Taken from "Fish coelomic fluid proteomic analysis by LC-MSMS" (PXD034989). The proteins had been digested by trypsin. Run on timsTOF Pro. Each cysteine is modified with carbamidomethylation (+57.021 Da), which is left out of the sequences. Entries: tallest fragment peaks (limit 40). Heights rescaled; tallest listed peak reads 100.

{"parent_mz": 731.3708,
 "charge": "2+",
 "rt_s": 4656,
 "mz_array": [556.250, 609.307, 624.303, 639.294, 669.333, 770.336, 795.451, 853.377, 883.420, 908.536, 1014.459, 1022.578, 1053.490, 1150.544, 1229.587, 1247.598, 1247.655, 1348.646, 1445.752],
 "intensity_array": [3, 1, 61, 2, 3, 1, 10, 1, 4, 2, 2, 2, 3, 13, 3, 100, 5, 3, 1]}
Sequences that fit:
1. ITPPSLEDMLMSK, 99%
Chemical formula: C63H108N14O21S2
Calculated mass: 1460.7255 Da
Precursor mass error: +1.1 ppm
Share of listed intensity explained: 85%
Observed mass: 1460.727 Da
Order not fixed by the main ion series: S5-L6, E7-D8, M9-K13
Fragment assignments: 609.307 y5, 853.377 y7, 1053.490 y9, 1150.544 y10, 1247.598 y11, 624.303 y11^2, 1348.646 y12, 1229.587 y11-H2O, 639.294 PPSLED internal